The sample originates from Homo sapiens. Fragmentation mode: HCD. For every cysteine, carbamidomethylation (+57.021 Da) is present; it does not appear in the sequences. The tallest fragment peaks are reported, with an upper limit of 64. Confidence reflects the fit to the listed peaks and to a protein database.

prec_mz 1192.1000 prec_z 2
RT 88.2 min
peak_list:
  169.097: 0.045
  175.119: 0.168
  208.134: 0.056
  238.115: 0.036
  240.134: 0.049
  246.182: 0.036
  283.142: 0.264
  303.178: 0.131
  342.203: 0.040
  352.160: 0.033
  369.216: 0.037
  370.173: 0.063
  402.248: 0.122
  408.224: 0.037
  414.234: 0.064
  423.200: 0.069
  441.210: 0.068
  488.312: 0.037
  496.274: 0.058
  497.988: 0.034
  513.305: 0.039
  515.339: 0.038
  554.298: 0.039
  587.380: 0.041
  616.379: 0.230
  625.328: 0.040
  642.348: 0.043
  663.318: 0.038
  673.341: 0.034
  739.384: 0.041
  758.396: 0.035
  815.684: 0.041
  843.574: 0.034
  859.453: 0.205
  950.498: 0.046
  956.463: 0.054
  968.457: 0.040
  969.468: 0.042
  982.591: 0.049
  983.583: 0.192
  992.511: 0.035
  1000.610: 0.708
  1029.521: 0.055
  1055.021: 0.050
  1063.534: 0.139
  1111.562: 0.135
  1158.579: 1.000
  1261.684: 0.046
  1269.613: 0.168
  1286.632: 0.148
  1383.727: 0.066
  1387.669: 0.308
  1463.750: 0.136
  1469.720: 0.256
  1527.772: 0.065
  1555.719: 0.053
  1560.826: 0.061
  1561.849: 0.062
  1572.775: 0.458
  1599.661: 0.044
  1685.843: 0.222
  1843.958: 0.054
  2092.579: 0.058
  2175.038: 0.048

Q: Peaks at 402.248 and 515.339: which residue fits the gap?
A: Difference 113.091, in line with leucine or isoleucine (L/I) (residue mass 113.084).

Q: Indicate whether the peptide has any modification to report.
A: The answer is no.

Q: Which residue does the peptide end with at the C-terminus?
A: R = arginine.

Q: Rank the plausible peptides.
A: SVAPANSALGQTQPSDQDTLVQR, near certain

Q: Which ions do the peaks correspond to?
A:
y1	175.119
y2	303.178
y3	402.248
y4	515.339
y5	616.379
y7	859.453
y10	1158.579
y11	1286.632
y12	1387.669
y14	1572.775
y15	1685.843
y20++	1063.534
y8-H2O	956.463
y11-NH3	1269.613
y14-NH3	1555.719
y20-NH3++	1055.021
b2-H2O	169.097
b3-H2O	240.134
b5-H2O	408.224
internal PAN	283.142
internal PANS	370.173
internal PANSA	441.210
internal PANSAL	554.298

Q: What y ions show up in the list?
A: y1, y2, y3, y4, y5, y7, y10, y11, y12, y14, y15 and y20.

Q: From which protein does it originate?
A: PDZ and LIM domain protein 5 (PDLIM5, Q96HC4), residues 385 to 407.

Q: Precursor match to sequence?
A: Compared with the calculated m/z (1192.0960), the error amounts to +3.3 ppm.

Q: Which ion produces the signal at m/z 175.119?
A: The peak at m/z 175.119 is assigned to y1, which represents the last residue (R), charge 1+.